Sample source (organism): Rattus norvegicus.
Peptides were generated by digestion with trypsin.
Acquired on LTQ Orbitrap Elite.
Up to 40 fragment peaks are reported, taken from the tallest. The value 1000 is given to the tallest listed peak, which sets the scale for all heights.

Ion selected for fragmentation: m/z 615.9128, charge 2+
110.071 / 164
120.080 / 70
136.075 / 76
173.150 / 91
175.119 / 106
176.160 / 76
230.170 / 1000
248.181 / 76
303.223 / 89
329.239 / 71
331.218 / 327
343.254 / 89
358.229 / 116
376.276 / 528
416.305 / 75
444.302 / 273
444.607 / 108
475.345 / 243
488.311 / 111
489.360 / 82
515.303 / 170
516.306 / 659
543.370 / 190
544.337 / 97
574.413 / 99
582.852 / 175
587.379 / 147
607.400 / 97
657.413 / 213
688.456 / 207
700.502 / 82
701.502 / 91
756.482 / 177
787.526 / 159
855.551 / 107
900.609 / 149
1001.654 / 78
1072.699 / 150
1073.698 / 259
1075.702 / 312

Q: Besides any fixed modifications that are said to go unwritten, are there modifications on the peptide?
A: Yes (a TMT 6/10/11-plex tag on the N-terminus and a TMT 6/10/11-plex tag on K7).

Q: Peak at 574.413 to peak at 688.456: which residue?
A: The separation is 114.043, consistent with asparagine (N) at residue mass 114.043.

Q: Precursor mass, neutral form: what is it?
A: 1229.811 Da, the result of (m/z minus 1.00728) times 2.

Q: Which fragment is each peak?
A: 376.276 -> y(1) | 475.345 -> y(2) | 574.413 -> y(3) | 688.456 -> y(4) | 787.526 -> y(5) | 900.609 -> y(6) | 331.218 -> b(1) | 444.302 -> b(2) | 543.370 -> b(3) | 657.413 -> b(4) | 756.482 -> b(5) | 855.551 -> b(6) | 303.223 -> a(1) | 416.305 -> a(2) | 607.400 -> prec-17^2 | 230.170 -> whole tag

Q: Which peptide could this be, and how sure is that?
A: [TMT6plex]-TLVNVVK[TMT6plex]
P(correct): 99%